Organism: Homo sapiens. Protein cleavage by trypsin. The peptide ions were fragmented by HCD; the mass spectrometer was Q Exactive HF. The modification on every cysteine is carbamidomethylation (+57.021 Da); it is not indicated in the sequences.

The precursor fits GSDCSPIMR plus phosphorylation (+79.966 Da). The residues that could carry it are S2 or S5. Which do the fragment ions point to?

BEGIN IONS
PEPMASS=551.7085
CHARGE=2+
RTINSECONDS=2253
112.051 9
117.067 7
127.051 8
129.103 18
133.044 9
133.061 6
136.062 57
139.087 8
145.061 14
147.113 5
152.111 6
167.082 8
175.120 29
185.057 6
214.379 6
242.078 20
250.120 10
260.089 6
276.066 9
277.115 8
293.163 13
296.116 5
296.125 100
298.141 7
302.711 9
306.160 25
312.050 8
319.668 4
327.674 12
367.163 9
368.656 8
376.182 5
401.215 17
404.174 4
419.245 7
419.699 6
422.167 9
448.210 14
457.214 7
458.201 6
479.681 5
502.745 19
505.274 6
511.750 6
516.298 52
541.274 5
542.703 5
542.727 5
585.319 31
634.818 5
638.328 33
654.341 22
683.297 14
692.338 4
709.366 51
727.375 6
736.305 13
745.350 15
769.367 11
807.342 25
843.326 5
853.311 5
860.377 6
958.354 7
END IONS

site: S5 | peptide: GSDCS[+79.9663]PIMR. It is S5, and not S2, that fits b2 at 145.061, y6^2 at 422.167 and y5 at 683.297.

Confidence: 99%
Fragment matches:
y1 175.120
y2 306.160
y3 419.245
y4 516.298
y5 683.297
y6 843.326
y6^2 422.167
y7 958.354
y7^2 479.681
b2 145.061
b3 260.089
y5-H3PO4 585.319
y5-H3PO4^2 293.163
y6-H3PO4 745.350
y7-H3PO4 860.377
b2-H2O 127.051
b3-H2O 242.078
a2 117.067
precursor-H2O^2 542.703
immonium C(cam) 133.044